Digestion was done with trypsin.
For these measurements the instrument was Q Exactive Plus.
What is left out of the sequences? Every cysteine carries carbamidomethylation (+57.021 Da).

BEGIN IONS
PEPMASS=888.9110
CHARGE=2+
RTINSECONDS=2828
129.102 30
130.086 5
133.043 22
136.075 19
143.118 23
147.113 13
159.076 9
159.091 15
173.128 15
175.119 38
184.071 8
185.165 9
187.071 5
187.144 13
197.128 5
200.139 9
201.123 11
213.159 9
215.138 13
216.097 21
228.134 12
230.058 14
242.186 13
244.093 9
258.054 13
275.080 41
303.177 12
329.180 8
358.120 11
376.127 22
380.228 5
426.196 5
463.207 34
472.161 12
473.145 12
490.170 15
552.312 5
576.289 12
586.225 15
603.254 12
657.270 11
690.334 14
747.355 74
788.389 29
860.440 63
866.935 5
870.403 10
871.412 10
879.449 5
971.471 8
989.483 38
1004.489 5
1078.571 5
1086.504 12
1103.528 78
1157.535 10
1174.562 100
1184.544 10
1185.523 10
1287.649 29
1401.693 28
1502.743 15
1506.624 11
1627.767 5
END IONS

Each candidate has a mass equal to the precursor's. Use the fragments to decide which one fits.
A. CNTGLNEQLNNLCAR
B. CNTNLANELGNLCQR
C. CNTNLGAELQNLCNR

Option B. b and y ions with a match: 7 for A, 17 for B and 9 for C.

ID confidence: confident
Assigned peaks: 175.119 (y1), 303.177 (y2), 463.207 (y3), 576.289 (y4), 690.334 (y5), 747.355 (y6), 860.440 (y7), 989.483 (y8), 1103.528 (y9), 1174.562 (y10), 1287.649 (y11), 1401.693 (y12), 1502.743 (y13), 275.080 (b2), 376.127 (b3), 490.170 (b4), 603.254 (b5), 971.471 (y8-H2O), 1086.504 (y9-NH3), 1157.535 (y10-NH3), 258.054 (b2-NH3), 358.120 (b3-H2O), 472.161 (b4-H2O), 473.145 (b4-NH3), 586.225 (b5-NH3), 657.270 (b6-NH3), 133.043 (a1), 200.139 (internal NL-CO), 216.097 (internal NT), 228.134 (internal NL), 244.093 (internal NE), 329.180 (internal TNL)